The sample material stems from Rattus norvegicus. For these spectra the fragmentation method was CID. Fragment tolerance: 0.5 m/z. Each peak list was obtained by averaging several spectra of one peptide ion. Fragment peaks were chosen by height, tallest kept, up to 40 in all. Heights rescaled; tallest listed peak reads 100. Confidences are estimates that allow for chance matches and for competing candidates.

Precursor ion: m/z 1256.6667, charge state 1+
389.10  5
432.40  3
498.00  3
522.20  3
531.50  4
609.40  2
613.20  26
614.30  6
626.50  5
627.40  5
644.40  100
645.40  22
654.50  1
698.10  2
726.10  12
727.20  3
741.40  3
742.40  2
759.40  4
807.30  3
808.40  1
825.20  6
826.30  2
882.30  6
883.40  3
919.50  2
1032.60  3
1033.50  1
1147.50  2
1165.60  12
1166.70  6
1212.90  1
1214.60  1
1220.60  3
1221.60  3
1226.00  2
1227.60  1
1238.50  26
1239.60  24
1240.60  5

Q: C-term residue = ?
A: That is arginine (R).

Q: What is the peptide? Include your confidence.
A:
#1 Q[-17.0265]LLC[+57.0215]DLVGISR, probability 0.99

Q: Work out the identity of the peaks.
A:
  613.20 b5
  614.30 b5 isotope
  644.40 y6
  645.40 y6 isotope
  726.10 b6
  727.20 b6 isotope
  759.40 y7
  807.30 b7-H2O
  1238.50 precursor-H2O

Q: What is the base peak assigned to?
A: Peak m/z 644.40 -> y6: the last 6 residues (LVGISR), charge 1+.